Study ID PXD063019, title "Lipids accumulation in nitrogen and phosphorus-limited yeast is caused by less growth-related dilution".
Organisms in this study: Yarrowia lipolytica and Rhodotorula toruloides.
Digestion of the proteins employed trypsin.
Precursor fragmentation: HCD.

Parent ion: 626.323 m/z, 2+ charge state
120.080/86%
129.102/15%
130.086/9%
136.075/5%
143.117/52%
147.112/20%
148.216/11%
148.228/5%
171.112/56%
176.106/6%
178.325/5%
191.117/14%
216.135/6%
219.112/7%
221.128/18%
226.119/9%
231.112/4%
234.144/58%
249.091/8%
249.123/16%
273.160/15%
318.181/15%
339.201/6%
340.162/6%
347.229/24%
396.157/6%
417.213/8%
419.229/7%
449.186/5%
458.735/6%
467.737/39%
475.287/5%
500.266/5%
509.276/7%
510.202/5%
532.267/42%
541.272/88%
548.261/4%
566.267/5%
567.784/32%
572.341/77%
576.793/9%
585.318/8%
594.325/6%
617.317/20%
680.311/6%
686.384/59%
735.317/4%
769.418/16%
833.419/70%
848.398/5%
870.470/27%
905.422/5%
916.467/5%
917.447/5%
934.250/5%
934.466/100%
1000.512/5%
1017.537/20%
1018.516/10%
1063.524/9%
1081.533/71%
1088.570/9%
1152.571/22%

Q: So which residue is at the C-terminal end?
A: Lysine, i.e. K.

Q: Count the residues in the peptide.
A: 11 residues.

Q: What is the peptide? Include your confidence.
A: VAFTM(ox)NPQLSK
How sure: 0.99

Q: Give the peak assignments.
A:
  120.080 immonium F
  129.102 y1-H2O
  130.086 y1-NH3
  143.117 a2
  147.112 y1
  171.112 b2
  191.117 internal AF-CO
  216.135 y2-H2O
  219.112 internal AF
  221.128 internal FT-CO
  226.119 internal PQ
  231.112 internal FT-H2O
  234.144 y2
  249.091 internal TM(ox)
  249.123 internal FT
  318.181 b3
  339.201 internal PQL
  340.162 internal NPQ
  347.229 y3
  396.157 internal FTM(ox)
  417.213 y7++
  419.229 b4
  458.735 y8-H2O++
  467.737 y8++
  475.287 y4
  510.202 internal FTM(ox)N
  532.267 y9-H2O++
  541.272 y9++
  566.267 b5
  567.784 y10-H2O++
  572.341 y5
  576.793 y10++
  594.325 precursor-CH4SO++
  617.317 precursor-H2O++
  680.311 b6
  686.384 y6
  769.418 y7-CH4SO
  833.419 y7
  870.470 y8-CH4SO
  905.422 b8
  917.447 y8-NH3
  934.466 y8
  1017.537 y9-CH4SO
  1063.524 y9-H2O
  1081.533 y9
  1088.570 y10-CH4SO
  1152.571 y10

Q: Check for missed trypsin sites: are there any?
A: None.

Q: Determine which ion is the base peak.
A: The m/z 934.466 peak is y8, meaning the last 8 residues (TMNPQLSK), charge 1+.